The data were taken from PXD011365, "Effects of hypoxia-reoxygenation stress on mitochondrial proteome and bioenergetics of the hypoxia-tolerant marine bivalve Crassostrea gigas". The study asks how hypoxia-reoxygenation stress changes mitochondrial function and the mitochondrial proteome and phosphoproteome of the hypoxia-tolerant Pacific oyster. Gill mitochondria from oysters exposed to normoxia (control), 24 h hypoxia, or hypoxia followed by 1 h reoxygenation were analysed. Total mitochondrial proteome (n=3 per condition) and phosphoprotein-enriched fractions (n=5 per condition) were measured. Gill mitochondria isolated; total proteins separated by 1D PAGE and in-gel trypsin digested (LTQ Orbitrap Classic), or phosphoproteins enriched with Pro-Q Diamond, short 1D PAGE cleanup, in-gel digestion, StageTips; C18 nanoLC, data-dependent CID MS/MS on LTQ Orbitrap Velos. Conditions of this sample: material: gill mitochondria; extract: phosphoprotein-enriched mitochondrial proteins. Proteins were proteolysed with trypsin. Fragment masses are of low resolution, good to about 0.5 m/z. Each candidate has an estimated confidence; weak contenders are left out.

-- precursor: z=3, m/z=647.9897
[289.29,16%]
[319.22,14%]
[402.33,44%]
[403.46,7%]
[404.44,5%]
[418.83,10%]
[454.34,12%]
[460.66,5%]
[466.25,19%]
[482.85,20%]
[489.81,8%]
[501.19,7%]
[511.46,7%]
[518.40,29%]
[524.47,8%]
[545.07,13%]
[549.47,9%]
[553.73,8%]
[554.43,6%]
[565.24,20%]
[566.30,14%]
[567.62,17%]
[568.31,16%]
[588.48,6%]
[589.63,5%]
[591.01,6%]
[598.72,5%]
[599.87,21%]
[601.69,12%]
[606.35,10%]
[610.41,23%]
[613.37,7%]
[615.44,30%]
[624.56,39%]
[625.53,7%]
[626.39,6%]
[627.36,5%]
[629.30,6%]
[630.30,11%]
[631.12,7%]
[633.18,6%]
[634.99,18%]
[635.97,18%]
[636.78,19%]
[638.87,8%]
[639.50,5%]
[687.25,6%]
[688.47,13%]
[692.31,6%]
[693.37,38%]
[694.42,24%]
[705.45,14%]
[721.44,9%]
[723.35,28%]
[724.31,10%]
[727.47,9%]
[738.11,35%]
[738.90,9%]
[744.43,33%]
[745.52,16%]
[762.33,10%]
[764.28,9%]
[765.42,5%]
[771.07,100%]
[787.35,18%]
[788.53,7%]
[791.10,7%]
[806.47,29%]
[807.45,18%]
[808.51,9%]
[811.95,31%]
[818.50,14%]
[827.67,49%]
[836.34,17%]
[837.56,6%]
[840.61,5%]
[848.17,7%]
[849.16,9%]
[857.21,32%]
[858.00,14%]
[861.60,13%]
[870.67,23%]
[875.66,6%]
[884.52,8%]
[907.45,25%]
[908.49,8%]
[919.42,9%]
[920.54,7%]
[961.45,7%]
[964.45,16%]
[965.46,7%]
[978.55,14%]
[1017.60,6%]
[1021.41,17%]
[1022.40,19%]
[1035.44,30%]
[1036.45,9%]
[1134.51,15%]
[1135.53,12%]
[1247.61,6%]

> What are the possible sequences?
1) TTYEEVLQAYENVLNR (confidence 99%)

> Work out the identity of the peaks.
mz,ion
289.29,y2
402.33,y3
403.46,y3 isotope
454.34,y7 2+
482.85,b8 2+
489.81,y8 2+
501.19,y4
518.40,b9 2+
553.73,y9 2+
599.87,b10 2+
606.35,b5-H2O
610.41,y10 2+
615.44,y5
624.56,b5
625.53,b5 isotope
721.44,b12 2+
723.35,b6
744.43,y6
745.52,y6 isotope
771.07,b13 2+
818.50,b7-H2O or b14-H2O 2+
827.67,b14 2+
836.34,b7
870.67,y14 2+
884.52,b15 2+
907.45,y7
908.49,y7 isotope
964.45,b8
965.46,b8 isotope
978.55,y8
1017.60,b9-H2O
1035.44,b9
1036.45,b9 isotope

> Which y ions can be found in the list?
y2, y3, y4, y5, y6, y7, y8, y9, y10 and y14.

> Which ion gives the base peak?
The peak at m/z 771.07 is b13 2+: the first 13 residues (TTYEEVLQAYENV), charge 2+.

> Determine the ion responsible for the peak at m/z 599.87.
mz=599.87; ion=b10 2+; description=the first 10 residues (TTYEEVLQAY), charge 2+

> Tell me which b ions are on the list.
b5, b6, b7, b8, b9, b10, b12, b13, b14 and b15.